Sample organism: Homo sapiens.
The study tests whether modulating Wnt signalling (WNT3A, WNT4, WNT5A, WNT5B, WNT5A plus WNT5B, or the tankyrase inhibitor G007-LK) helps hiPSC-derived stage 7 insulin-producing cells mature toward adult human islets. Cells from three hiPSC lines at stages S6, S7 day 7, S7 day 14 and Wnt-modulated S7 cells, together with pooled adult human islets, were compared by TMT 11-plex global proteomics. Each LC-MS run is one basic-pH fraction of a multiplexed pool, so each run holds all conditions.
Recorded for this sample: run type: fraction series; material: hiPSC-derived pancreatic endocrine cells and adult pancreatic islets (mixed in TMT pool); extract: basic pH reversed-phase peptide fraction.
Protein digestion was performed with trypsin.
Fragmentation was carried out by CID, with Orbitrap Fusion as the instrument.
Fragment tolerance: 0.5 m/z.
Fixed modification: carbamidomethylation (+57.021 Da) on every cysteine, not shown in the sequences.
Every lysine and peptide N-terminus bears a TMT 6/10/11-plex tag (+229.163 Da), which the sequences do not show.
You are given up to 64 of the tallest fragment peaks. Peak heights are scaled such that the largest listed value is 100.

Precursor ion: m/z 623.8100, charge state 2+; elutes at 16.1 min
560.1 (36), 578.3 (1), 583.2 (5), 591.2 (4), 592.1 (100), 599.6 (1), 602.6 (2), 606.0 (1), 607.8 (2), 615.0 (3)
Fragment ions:
b3 +M[Oxidation]IT: 591.2
precursor-18^2: 615.0
Assignment: M[Oxidation]ITM[Oxidation]YGNR, probability 60%